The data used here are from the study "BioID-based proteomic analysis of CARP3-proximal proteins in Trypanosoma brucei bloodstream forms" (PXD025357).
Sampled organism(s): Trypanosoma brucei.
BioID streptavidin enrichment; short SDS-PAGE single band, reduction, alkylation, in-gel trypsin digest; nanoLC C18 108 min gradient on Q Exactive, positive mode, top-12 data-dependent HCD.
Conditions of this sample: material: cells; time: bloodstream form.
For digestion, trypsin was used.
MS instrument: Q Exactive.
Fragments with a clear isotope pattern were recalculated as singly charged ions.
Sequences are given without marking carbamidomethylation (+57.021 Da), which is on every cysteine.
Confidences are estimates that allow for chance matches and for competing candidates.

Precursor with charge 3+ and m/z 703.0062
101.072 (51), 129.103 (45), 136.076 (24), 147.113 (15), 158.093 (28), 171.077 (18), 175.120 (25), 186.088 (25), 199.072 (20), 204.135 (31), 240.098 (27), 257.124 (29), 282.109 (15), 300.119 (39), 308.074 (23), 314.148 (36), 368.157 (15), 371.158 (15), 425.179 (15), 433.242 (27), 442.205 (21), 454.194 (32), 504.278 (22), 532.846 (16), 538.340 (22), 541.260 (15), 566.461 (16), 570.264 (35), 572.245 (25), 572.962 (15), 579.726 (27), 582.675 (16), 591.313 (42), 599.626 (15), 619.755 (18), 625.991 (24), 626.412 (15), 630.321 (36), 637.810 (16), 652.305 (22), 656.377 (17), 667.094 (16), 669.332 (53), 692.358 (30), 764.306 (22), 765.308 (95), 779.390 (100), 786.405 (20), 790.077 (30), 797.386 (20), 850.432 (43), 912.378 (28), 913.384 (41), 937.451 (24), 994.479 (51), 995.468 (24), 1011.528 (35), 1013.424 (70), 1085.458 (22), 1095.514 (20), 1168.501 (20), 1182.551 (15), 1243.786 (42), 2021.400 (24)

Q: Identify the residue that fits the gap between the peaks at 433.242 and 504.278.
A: The spacing of 71.036 matches alanine (A), whose residue mass is 71.037.

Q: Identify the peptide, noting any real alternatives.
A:
1. NAQQQVQQSTGSASTSATQGK | 99%

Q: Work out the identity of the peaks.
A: 147.113 = y1 | 204.135 = y2 | 433.242 = y4 | 504.278 = y5 | 591.313 = y6 | 692.358 = y7 | 779.390 = y8 | 850.432 = y9 | 937.451 = y10 | 994.479 = y11 | 1095.514 = y12 | 1182.551 = y13 | 186.088 = b2 | 314.148 = b3 | 442.205 = b4 | 570.264 = b5 | 669.332 = b6 | 797.386 = b7 | 129.103 = y1-H2O | 425.179 = b4-NH3 | 652.305 = b6-NH3 | 995.468 = b9-NH3 | 158.093 = a2 | 101.072 = imm. Q

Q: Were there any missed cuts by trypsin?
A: None were missed.

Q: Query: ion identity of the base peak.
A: The ion at m/z 779.390 is y8, corresponding to the last 8 residues (STSATQGK), charge 1+.

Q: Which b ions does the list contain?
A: b2, b3, b4, b5, b6 and b7.